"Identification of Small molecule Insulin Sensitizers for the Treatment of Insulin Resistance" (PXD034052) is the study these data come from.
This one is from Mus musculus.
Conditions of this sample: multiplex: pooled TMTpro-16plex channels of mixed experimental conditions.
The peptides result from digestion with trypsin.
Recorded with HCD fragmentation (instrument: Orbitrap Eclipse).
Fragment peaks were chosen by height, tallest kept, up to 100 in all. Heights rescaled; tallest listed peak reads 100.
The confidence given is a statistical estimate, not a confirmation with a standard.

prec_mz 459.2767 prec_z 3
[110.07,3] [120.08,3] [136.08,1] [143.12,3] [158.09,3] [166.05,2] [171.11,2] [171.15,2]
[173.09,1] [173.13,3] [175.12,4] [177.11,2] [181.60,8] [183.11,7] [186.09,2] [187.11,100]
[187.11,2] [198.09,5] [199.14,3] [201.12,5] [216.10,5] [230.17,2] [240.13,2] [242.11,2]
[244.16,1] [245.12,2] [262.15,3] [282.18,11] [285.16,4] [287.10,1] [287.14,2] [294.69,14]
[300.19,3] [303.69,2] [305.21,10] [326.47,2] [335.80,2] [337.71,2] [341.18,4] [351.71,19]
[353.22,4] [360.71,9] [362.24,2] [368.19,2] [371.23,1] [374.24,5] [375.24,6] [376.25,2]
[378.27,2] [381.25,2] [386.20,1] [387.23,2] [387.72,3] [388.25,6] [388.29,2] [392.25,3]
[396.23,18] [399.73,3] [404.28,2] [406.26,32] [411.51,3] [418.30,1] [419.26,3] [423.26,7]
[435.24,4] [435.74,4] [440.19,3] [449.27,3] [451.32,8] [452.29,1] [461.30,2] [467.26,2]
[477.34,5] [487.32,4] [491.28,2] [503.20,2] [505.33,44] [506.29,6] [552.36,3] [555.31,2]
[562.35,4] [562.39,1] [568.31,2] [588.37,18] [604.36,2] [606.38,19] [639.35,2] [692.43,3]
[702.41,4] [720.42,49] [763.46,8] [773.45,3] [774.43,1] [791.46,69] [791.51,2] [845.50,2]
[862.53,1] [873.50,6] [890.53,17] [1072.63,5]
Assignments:
y2+	187.11
y4+	387.23
b1+	406.26
b2+	505.33
b3+	606.38
b4+	720.42
b5+	791.46
b6+	890.53
b2-H2O+	487.32
b3-H2O+	588.37
b4-H2O+	702.41
b5-H2O+	773.45
b5-NH3+	774.43
b6-NH3+	873.50
b8-H2O+	1072.63
a1+	378.27
a2+	477.34
a4+	692.43
a5+	763.46
a6+	862.53
int AV-CO	143.12
int NA-CO	158.09
int AV	171.11
int VV-CO	171.15
int VT-CO	173.13
int VT-H2O	183.11
int NA	186.09
int TN-H2O	198.09
int VV	199.14
int VT	201.12
int TN	216.10
int VVT-H2O	282.18
int NAV	285.16
int TNA	287.14
int VVT	300.19
int AVVT	371.23
int VTNA	386.20
intact tag	305.21
Putative peptide: (+304.21)-TVTNAVVTVPA
Reliability: almost certain, 99%
Modified residues: a TMTpro tag on the N-terminus; Calculated mass: 1374.8043 Da; Error: +2.9 ppm; Bond coverage: 8 of 10; Protein match: Heat shock cognate 71 kDa protein (Hspa8, P63017); Neutral mass: 1374.808 Da; Peptide ends: one end was not made by the enzyme; Residues the ladder does not order: T8-V9, P10-A11